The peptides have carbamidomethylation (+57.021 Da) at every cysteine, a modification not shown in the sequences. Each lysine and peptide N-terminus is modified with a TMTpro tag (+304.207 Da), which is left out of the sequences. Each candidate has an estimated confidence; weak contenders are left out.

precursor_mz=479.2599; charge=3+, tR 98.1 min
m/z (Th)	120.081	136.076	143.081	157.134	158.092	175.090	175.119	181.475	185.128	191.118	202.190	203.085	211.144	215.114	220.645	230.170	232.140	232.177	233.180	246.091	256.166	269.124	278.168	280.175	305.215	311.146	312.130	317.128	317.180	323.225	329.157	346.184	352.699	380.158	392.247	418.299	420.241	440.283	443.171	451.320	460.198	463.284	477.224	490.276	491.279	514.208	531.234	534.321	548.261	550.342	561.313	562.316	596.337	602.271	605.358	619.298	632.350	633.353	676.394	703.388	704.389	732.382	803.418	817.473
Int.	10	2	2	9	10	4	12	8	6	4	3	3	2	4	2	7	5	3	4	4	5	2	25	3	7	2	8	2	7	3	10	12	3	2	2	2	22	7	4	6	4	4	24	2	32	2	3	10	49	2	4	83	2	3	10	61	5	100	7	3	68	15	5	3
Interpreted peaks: 143.081 = AA internal, 157.134 = AL-CO internal, 158.092 = y1-NH3, 175.090 = AM-CO internal, 175.119 = y1, 185.128 = AL internal, 203.085 = AM internal, 215.114 = y2-NH3, 232.140 = y2, 246.091 = MN internal, 256.166 = AAL internal, 305.215 = cleaved tag, 317.128 = AMN internal, 329.157 = y3-NH3, 346.184 = y3, 392.247 = a1, 420.241 = b1, 460.198 = y4-NH3, 463.284 = a2, 477.224 = y4, 491.279 = b2, 531.234 = y5-NH3, 534.321 = a3, 548.261 = y5, 562.316 = b3, 602.271 = y6-NH3, 605.358 = a4, 619.298 = y6, 633.353 = b4, 676.394 = a5, 704.389 = b5, 732.382 = y7, 803.418 = y8, 817.473 = b6
Assignment: DAAAALAAMNGR, 0.99
Mods: only the fixed ones; Matched intensity: 81%; Cleavages seen: 11 of 11; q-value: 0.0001

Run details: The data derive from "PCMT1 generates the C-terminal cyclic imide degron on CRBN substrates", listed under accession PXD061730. Species listed for the study: Homo sapiens and Mus musculus. The sample: run type: fraction series; material: hippocampus; tmt channels: wild type and Crbn knockout mice (4 each); fraction: 14. Protease: trypsin. Instrument: Orbitrap Eclipse; fragmentation: HCD.